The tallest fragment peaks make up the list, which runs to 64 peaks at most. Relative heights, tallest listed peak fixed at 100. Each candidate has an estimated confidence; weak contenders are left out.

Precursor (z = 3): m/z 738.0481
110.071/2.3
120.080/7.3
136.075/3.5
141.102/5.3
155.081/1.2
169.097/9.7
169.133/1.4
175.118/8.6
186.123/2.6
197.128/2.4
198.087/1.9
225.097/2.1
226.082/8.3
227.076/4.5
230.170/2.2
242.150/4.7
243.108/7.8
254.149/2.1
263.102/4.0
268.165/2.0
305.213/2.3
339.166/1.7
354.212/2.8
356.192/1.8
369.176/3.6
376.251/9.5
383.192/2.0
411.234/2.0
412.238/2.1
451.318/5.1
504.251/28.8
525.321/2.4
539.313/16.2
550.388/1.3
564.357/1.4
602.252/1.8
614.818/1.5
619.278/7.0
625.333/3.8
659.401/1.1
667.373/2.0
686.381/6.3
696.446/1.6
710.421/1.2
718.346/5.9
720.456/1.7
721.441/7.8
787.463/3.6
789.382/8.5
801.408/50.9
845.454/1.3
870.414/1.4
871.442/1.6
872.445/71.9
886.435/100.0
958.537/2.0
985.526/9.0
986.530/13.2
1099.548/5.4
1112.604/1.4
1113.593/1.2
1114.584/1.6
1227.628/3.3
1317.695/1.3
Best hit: (tmtpro)-AYFDALQNVPAVDGSNAR [99%]
Modifications: a TMTpro tag on the N-terminus
Elemental formula: C91[13C]7H151N25[15N]2O31
Share of listed intensity explained: 80%
Bond coverage: 14 of 17
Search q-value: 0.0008
Observed mass: 2211.122 Da
Order not shown by the fragments: G14-A17
Matched peaks: 120.080 imm(F), 136.075 imm(Y), 141.102 internal PA-CO, 169.097 internal PA, 169.133 internal VP-CO, 175.118 y1, 197.128 internal VP, 242.150 internal LQ, 243.108 internal QN, 263.102 internal FD, 268.165 internal VPA, 305.213 cleaved tag, 356.192 internal LQN, 376.251 b1, 383.192 internal PAVD, 504.251 y5, 539.313 b2, 602.252 y6-NH3, 619.278 y6, 686.381 b3, 718.346 y7, 789.382 y8, 801.408 b4, 872.445 b5, 886.435 y9, 985.526 b6, 1099.548 y11, 1113.593 b7, 1227.628 b8

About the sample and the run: Protein cleavage by trypsin. Measurements were performed with Orbitrap Exploris 480 as the instrument. Multiply charged fragments may be listed at their singly charged m/z, since the data were charge-deconvoluted.